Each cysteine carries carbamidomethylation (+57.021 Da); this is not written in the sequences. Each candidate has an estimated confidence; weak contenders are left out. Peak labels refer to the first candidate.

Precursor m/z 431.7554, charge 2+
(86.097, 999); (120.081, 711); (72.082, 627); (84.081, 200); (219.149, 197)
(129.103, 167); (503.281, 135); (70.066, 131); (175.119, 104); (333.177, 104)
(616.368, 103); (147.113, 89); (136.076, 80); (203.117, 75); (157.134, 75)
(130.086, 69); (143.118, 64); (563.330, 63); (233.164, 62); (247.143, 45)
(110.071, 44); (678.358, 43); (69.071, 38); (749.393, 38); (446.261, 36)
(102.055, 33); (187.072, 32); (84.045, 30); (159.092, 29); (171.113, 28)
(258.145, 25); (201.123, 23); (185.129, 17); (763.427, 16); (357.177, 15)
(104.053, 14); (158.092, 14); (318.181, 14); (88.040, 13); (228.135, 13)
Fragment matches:
147.113: y1
333.177: y3
446.261: y4
503.281: y5
616.368: y6
763.427: y7
247.143: b2
129.103: y1-H2O
130.086: y1-NH3
258.145: y2-H2O
219.149: a2
143.118: internal IG-CO
171.113: internal IG
187.072: internal GE
228.135: internal GLG
318.181: internal FIG
357.177: internal GLGE
72.082: immonium V
84.045: immonium E-H2O
84.081: immonium K-NH3
86.097: immonium L/I
102.055: immonium E
120.081: immonium F
Best hit: VFIGLGEK [99%]
Modifications: none; Theoretical neutral mass: 861.4960 Da; Mass error: +0.3 ppm; Share of listed intensity explained: 81%; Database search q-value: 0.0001; Residues the ladder does not order: G6-E7

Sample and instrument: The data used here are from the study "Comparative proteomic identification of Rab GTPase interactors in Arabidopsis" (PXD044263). Organism: Arabidopsis thaliana. Sample conditions: strain: Col-0; material: roots; treatment: naphthyl acetic acid; dose: 5 µM; time: 3 days after treatment (17 days growth); medium: 0.3x Murashige and Skoog, 1% sucrose, liquid; extract: anti-GFP co-immunoprecipitation of crosslinked microsomes. Proteins were cut into peptides with trypsin. Measurements were performed with Q Exactive as the instrument.